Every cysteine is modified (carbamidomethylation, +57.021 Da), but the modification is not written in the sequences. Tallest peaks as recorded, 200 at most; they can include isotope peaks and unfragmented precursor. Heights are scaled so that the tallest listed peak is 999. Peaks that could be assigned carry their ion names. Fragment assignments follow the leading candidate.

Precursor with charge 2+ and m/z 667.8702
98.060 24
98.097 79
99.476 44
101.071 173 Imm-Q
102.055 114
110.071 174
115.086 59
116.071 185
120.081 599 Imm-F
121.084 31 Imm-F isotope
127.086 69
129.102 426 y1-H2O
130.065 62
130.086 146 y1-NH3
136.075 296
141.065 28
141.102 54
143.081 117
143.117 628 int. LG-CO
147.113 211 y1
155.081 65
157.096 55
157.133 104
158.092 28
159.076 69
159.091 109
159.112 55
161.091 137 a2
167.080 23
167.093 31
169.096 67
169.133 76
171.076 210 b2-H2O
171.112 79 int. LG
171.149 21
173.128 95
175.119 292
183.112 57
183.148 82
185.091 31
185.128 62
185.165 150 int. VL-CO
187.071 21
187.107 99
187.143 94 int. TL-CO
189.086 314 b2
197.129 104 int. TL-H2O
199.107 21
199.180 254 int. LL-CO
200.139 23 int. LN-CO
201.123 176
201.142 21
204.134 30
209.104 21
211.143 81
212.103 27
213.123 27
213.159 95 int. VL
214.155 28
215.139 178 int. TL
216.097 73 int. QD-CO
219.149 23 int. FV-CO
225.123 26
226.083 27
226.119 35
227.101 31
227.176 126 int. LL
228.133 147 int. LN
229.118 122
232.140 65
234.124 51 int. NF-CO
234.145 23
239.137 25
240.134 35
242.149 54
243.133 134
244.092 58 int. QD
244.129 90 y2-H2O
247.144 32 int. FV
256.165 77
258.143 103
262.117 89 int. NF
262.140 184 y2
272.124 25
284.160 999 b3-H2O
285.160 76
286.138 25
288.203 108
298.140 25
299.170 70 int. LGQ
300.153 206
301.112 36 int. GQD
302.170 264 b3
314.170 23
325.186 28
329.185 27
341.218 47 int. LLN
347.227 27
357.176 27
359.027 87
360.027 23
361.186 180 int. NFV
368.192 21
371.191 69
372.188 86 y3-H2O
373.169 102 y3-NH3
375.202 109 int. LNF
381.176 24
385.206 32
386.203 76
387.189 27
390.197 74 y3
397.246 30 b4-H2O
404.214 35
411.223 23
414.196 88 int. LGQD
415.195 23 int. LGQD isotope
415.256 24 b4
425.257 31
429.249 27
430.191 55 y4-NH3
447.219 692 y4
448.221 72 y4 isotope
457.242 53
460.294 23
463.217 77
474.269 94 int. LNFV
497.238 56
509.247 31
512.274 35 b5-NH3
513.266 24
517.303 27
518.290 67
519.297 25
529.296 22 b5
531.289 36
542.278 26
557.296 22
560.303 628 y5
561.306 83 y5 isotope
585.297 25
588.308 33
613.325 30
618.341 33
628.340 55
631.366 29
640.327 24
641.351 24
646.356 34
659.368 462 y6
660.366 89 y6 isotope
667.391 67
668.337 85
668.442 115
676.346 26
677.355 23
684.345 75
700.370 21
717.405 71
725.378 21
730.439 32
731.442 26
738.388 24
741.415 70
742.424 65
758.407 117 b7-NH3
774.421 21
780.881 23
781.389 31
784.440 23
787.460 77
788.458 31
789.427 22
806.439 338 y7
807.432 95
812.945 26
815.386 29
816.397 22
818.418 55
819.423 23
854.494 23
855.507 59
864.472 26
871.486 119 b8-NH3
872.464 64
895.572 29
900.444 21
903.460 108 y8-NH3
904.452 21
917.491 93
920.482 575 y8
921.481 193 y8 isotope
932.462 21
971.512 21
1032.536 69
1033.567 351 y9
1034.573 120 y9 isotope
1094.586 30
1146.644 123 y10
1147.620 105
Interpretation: STLLNFVLGQDK 99%
Modifications: none | Calculated mass: 1333.7242 Da | Error: +1.3 ppm | Cleavages seen: 10 of 11 | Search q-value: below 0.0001

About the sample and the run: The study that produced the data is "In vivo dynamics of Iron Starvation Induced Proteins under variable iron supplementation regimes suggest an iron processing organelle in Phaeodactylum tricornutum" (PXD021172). The sample under study is from Phaeodactylum tricornutum. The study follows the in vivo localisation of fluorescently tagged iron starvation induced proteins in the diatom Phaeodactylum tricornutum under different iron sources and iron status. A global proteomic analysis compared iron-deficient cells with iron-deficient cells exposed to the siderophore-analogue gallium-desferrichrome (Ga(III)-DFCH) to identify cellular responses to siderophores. Recorded for this sample: material: cells. Digestion of the proteins employed trypsin. The spectra were recorded on Q Exactive Plus.